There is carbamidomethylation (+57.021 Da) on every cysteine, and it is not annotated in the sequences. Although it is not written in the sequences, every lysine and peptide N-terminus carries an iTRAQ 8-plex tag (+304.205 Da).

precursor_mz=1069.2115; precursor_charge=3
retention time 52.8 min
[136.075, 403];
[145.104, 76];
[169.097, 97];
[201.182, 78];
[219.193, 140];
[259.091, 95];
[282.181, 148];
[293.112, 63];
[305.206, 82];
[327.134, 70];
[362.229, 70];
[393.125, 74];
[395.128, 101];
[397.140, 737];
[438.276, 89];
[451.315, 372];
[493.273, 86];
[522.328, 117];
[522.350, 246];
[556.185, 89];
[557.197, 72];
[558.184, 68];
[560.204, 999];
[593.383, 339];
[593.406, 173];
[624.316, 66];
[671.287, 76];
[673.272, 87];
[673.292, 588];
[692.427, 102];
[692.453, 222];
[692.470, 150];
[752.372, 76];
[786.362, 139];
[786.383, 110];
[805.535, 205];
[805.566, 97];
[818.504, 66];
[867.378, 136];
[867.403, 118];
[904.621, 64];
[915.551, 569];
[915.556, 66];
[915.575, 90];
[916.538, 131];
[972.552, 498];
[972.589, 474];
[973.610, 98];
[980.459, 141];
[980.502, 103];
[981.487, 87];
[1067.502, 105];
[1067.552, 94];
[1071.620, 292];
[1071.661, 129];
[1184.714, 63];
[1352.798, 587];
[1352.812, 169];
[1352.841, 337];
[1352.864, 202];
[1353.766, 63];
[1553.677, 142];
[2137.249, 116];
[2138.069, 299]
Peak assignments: 136.075: imm(Y); 362.229: b1; 451.315: y1; 493.273: b2; 522.350: y2; 593.383: y3; 624.316: b3; 692.453: y4; 752.372: b4; 805.535: y5; 867.403: b5; 904.621: y6; 980.502: b6; 1067.502: b7; 1553.677: b11
What it could be:
  GMMQDLSWDNAAQQYEEVLVAAK, confident
Calculated monoisotopic mass: 3204.6045 Da
Mass error: +2.5 ppm
Bond coverage: 14 of 22
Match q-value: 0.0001
Observed mass: 3204.613 Da
Order not shown by the fragments: W8-A11, A12-E17

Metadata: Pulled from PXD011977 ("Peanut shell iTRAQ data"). Source organism: Arachis hypogaea. Proteins were digested with trypsin. Instrument of acquisition: TripleTOF 5600.